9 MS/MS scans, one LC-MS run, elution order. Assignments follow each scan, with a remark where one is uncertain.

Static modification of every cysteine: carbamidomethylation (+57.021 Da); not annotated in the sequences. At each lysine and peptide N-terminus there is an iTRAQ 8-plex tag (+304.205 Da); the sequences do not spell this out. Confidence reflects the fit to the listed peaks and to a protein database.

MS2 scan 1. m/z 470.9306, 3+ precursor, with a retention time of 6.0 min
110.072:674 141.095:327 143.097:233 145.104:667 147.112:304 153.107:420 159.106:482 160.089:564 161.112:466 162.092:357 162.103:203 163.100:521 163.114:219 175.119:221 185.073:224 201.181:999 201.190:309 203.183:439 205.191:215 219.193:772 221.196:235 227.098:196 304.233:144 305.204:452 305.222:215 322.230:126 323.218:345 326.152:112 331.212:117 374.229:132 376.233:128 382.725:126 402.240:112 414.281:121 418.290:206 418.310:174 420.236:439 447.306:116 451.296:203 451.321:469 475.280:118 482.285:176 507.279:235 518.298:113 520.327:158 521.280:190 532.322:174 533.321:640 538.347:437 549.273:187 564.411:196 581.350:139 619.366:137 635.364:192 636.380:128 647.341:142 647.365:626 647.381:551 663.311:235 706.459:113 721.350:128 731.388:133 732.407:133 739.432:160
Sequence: IDNPESK (75%)
Ions assigned:
382.725 → y4^2
418.290 → b1
451.321 → y1
533.321 → b2
538.347 → y2
619.366 → a3
647.365 → b3

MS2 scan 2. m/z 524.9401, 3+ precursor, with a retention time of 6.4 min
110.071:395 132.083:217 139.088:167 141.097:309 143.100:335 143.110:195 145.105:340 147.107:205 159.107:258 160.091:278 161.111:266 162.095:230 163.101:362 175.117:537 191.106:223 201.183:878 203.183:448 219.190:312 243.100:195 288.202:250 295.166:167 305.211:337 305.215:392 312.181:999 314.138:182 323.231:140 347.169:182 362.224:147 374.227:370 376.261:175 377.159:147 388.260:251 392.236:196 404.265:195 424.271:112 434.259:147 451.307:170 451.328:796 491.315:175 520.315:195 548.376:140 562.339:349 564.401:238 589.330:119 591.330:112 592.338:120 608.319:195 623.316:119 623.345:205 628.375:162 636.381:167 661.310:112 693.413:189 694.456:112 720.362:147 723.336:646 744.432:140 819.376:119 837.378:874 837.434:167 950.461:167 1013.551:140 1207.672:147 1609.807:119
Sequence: TSDDNLVPDHR (65%)
Ions assigned:
110.071 → immonium H
175.117 → y1
305.211 → whole tag
608.319 → b3
623.316 → y5
723.336 → b4
819.376 → b5-18
837.378 → b5
950.461 → b6

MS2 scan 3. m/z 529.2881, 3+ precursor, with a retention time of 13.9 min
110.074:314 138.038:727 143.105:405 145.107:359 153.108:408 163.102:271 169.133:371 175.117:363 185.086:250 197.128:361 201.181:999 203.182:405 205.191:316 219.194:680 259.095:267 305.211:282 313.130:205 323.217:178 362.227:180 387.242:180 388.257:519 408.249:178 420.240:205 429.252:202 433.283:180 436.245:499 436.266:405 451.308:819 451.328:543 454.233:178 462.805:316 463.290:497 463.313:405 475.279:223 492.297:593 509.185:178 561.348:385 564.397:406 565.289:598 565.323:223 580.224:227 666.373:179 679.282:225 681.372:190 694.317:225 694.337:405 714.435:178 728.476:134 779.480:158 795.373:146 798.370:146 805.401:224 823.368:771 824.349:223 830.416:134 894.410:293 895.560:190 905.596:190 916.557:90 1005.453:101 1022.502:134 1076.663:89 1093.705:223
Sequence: MEEEAQLK (90%)
Molecular formula: C54[13C]14H116N16[15N]2O22S; Monoisotopic mass: 1584.8643 Da; Share of listed intensity explained: 23%
Ions assigned:
305.211 → whole tag
408.249 → a1
436.245 → b1
451.308 → y1
564.397 → y2
565.289 → b2
694.337 → b3
795.373 → a4
823.368 → b4
894.410 → b5
1005.453 → b6-17

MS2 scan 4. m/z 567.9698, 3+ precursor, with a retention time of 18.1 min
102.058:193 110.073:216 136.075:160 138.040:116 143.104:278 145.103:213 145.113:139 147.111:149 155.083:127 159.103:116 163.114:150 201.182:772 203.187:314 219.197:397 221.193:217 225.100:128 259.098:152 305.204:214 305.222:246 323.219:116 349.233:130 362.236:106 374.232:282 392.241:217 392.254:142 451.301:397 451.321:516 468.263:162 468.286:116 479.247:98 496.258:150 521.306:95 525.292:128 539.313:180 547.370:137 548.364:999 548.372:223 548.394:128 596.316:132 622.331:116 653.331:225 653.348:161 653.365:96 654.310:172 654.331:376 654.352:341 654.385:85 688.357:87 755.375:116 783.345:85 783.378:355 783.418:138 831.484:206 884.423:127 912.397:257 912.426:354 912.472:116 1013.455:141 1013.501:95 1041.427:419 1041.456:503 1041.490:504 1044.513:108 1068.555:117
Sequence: SFDEEEIPK (98%)
Molecular formula: C62[13C]14H120N16[15N]2O25; Monoisotopic mass: 1700.9082 Da; Share of listed intensity explained: 21%
Ions assigned:
392.241 → b1
451.321 → y1
521.306 → b2-18
539.313 → b2
548.372 → y2
654.331 → b3
783.378 → b4
884.423 → a5
912.426 → b5
1041.456 → b6

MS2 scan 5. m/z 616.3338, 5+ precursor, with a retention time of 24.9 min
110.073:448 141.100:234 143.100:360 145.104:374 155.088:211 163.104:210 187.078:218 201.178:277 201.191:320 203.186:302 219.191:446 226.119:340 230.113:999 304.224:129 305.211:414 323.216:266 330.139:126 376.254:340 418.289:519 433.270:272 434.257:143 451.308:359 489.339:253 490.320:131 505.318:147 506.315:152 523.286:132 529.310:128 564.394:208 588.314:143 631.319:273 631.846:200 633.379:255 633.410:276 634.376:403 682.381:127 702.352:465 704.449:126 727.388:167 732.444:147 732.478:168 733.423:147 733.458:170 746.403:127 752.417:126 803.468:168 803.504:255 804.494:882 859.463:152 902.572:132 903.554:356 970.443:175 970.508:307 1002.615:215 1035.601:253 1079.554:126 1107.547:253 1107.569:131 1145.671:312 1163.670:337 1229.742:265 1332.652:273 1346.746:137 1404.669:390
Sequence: QFFQDHPGAAPITTVQGEELRK (90%)
Molecular formula: C124[13C]14H217N37[15N]2O40; Monoisotopic mass: 3076.6555 Da; Share of listed intensity explained: 23%
Ions assigned:
110.073 → immonium H
305.211 → whole tag
433.270 → b1
631.319 → b8^2
702.352 → b10^2
970.508 → b5
1035.601 → y6
1079.554 → a6
1107.547 → b6
1145.671 → y7-18
1163.670 → y7
1332.652 → b9
1346.746 → y9-17

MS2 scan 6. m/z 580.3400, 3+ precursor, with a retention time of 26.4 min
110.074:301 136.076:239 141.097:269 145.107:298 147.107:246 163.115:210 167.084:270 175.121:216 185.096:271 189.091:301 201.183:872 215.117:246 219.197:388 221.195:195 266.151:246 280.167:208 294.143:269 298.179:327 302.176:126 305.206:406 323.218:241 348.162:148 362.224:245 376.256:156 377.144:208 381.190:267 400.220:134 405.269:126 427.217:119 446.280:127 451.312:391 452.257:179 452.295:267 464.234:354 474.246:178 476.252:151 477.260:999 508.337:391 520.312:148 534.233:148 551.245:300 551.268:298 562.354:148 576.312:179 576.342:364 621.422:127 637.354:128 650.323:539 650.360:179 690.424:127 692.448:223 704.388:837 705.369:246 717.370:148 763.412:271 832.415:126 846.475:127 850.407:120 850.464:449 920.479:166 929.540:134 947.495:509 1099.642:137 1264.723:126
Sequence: GDVQPFVAIGK (85%)
Molecular formula: C66[13C]14H131N19[15N]2O21; Monoisotopic mass: 1738.0239 Da; Share of listed intensity explained: 18%
Ions assigned:
451.312 → y1
477.260 → b2
508.337 → y2
621.422 → y3
692.448 → y4
704.388 → b4

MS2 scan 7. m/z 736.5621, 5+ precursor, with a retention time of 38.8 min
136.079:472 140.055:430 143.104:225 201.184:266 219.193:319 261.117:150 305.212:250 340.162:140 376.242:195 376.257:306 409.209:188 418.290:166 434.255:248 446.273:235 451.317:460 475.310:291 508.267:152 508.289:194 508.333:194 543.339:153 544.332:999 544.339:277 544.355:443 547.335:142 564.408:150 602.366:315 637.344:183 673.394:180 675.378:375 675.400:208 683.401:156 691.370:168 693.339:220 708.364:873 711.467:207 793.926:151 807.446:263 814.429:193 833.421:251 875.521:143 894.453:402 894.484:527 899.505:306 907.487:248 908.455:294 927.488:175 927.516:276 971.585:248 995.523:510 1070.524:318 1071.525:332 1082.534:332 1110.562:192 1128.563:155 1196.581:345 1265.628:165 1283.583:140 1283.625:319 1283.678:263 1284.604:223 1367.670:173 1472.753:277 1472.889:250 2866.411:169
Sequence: none found

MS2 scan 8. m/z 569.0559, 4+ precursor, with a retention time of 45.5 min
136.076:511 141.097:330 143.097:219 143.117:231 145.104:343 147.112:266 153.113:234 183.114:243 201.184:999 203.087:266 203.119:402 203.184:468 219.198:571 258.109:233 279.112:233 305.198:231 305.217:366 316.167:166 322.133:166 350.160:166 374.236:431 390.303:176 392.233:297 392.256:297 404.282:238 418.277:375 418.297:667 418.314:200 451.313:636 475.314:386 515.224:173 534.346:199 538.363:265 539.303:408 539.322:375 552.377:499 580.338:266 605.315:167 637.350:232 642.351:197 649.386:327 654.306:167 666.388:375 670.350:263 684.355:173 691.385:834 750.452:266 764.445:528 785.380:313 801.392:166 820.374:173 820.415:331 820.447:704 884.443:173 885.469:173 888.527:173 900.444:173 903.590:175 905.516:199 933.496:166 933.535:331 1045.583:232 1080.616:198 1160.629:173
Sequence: LGTDELFMAINPDTK (80%)
Ions assigned:
316.167 → int(MAI)
390.303 → a1
418.297 → b1
451.313 → y1
475.314 → b2
534.346 → y2-18
649.386 → y3-18
691.385 → b4
764.445 → y4
820.447 → b5
933.535 → b6
1045.583 → y7-17

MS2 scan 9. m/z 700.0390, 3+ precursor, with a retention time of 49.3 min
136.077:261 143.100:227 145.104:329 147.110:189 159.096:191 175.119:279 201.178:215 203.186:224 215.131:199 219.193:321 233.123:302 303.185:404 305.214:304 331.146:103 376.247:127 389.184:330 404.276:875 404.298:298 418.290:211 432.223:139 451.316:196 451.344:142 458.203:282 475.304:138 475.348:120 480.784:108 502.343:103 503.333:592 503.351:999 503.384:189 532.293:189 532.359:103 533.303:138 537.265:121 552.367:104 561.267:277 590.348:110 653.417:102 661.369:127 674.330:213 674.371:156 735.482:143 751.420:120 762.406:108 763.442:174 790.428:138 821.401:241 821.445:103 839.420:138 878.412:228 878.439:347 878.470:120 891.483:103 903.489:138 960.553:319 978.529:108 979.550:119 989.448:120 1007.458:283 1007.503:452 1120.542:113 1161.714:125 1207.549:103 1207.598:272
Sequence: VVPYQSIEGFIEEQR (95%)
Molecular formula: C88[13C]7H148N23[15N]O29; Monoisotopic mass: 2097.1049 Da; Share of listed intensity explained: 35%
Ions assigned:
136.077 → immonium Y
175.119 → y1
305.214 → whole tag
389.184 → int(PYQ)
404.276 → b1
432.223 → y3
475.348 → a2
503.351 → b2
561.267 → y4
821.401 → y6
839.420 → y14-17^2
878.439 → y7
960.553 → b6-18
1120.542 → y9
1207.598 → y10

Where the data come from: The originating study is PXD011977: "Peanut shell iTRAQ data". The sample material stems from Arachis hypogaea. Experimental condition: run type: fraction series; material: shell; extract: high-pH reversed-phase peptide fraction; itraq channels: mixed treatment conditions. Proteins were digested with trypsin. Acquisition was done on TripleTOF 5600.